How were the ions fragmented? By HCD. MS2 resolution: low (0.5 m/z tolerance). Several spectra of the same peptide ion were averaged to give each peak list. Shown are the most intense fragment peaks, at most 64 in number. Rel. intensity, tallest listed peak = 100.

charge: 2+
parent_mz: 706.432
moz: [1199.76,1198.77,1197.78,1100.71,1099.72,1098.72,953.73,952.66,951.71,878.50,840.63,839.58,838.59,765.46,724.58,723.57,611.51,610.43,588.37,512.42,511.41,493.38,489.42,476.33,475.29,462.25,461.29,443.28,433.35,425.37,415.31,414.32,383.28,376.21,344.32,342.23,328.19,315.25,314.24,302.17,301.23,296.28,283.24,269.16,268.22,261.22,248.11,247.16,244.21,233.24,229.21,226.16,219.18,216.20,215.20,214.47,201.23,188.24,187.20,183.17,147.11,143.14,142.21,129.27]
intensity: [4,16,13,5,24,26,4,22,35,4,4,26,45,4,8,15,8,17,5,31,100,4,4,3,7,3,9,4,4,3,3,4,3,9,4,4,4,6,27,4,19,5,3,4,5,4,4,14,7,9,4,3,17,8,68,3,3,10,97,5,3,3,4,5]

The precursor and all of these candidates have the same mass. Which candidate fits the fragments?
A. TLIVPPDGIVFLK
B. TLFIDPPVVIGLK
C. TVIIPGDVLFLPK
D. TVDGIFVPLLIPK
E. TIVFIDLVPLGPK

TIVFIDLVPLGPK, listed as E.

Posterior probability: 0.99
Interpreted peaks:
y5 511.41
a2 187.20
b2 215.20
y8 838.59
y9 951.71
y5 iso1 512.42
b3 314.24
y10 1098.72
y8 iso1 839.58
y9 iso1 952.66
y3 301.23
y6 610.43
y7 723.57
y11 1197.78
b4 461.29
y6 iso1 611.51
y7 iso1 724.58
y2 244.21
b3-H2O 296.28
b4-H2O 443.28
y4 414.32
a4 433.35
y5-H2O 493.38
y1 147.11
y3-H2O 283.24
b4 iso1 462.25
y2-H2O 226.16